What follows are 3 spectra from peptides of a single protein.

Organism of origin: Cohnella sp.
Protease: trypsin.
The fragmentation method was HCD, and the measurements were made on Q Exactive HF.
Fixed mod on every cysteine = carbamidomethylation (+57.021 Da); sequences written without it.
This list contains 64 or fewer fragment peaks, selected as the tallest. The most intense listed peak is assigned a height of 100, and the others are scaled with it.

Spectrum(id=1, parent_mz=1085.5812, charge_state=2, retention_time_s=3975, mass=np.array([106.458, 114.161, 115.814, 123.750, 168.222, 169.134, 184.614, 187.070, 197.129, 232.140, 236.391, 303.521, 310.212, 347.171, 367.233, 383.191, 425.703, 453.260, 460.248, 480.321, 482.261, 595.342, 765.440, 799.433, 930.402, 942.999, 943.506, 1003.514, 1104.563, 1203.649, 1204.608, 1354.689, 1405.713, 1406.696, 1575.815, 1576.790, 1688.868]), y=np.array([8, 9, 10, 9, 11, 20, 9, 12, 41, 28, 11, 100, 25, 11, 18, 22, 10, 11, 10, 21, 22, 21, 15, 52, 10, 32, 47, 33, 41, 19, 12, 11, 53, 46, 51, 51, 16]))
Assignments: 1405.713 is y13; 799.433 is y7; 1575.815 is y15; 943.506 is y18 2+ M+1; 197.129 is internal VP; 1104.563 is y10; 1003.514 is y9; 942.999 is y18 2+; 232.140 is y2; 310.212 is internal PVI; 383.191 is b4; 482.261 is b5; 595.342 is b6; 169.134 is internal VP-CO; 1203.649 is y11; 367.233 is internal PVIG; 1688.868 is y16; 765.440 is b8; 187.070 is b2; 347.171 is y3; 460.248 is y4
Best candidate: EGVPVIGISDVTGFPEILDGR (prob. 0.99)

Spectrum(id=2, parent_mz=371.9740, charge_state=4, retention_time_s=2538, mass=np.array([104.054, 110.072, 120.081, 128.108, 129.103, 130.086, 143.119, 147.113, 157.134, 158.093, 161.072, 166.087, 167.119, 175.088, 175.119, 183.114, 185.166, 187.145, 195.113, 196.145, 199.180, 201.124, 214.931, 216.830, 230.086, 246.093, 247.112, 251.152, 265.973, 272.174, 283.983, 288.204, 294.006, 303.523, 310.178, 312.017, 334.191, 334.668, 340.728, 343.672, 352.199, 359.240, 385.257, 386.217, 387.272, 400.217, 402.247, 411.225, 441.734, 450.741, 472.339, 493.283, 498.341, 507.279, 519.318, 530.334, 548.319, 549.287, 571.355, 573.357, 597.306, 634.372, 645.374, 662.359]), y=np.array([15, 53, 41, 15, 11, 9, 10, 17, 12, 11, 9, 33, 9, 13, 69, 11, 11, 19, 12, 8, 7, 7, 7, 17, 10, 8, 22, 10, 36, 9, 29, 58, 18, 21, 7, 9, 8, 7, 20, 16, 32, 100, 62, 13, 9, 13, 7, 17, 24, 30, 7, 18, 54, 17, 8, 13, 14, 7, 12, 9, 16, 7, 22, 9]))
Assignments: 359.240 is y3; 175.119 is y1; 288.204 is y2; 110.072 is imm(H); 352.199 is b3; 450.741 is b9 2+; 441.734 is b9-H2O 2+; 187.145 is a2; 507.279 is b10 2+; 158.093 is y1-NH3; 334.191 is b3-H2O
Best candidate: TLHPAVHSGLLAIR (prob. 0.99)

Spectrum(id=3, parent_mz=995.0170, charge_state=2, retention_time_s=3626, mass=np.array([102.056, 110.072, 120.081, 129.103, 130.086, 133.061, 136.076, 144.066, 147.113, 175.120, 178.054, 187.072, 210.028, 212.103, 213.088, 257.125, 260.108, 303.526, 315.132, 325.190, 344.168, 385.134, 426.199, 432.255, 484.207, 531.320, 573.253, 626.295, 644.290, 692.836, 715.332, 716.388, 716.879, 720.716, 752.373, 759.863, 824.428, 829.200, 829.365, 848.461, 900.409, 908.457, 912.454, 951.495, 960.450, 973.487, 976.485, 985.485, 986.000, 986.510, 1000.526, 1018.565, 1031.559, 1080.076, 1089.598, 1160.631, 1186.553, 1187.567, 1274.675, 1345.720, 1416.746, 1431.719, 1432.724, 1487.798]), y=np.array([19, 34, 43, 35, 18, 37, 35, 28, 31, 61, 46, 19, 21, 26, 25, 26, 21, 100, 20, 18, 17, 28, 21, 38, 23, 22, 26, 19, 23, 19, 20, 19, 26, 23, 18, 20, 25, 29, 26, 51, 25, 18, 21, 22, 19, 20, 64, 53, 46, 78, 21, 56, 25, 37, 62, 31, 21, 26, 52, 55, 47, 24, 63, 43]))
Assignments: 986.510 is precursor-NH3 2+; 1089.598 is y11; 175.120 is y1; 1018.565 is y10; 1345.720 is y14; 1274.675 is y13; 848.461 is y8; 1416.746 is y15; 986.000 is precursor-H2O 2+; 1487.798 is y16; 432.255 is y4; 1160.631 is y12; 385.134 is b4-H2O; 829.365 is b9; 573.253 is b6; 257.125 is internal AAN; 900.409 is b10; 484.207 is b5-H2O; 644.290 is b7; 531.320 is y5; 715.332 is b8; 187.072 is b2; 102.056 is imm(E)
Best candidate: DAESVAAANAAGIAM(ox)VVTGVR (prob. 0.99)

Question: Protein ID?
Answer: Bifunctional purine biosynthesis protein PurH (purH, A0ABT6TPG8, Cohnella hashimotonis).

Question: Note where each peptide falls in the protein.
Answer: EGVPVIGISDVTGFPEILDGR (43-63), TLHPAVHSGLLAIR (66-79), DAESVAAANAAGIAMVVTGVR (495-515).

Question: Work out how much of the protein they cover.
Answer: Coverage = 56/519 residues = 11%.